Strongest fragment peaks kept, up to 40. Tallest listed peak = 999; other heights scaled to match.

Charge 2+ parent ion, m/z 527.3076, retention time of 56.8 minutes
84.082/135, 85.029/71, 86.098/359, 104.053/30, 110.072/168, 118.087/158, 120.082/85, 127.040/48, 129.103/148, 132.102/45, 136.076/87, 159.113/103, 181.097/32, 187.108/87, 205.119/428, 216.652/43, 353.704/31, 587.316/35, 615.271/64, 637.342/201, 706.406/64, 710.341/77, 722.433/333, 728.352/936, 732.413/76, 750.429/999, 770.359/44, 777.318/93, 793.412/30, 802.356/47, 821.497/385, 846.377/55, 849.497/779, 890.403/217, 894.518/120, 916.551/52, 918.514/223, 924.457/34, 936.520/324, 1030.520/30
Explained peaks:
m/z 750.43: b6
m/z 849.50: b7
m/z 205.12: y2
m/z 821.50: a7
m/z 86.10: imm L/I
m/z 722.43: a6
m/z 936.52: b8
m/z 918.51: b8-H2O
m/z 637.34: b5
m/z 118.09: y1
m/z 84.08: imm K-NH3
m/z 136.08: imm Y
m/z 187.11: y2-H2O
m/z 732.41: b6-H2O
m/z 104.05: imm M
Likeliest peptide: KIMYTLVSV
How sure: toss-up, 60%
Alternatives: HERLTLVSV (long shot, 25%)
Another sequence also explains some of the peaks.

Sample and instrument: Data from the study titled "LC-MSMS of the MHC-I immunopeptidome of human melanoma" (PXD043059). The specimen is from Homo sapiens. Recorded for this sample: extract: MHC class I immunoprecipitated peptides. Keep in mind that nobody digested this sample with a protease before measuring it. What were the spectra measured on? orbitrap.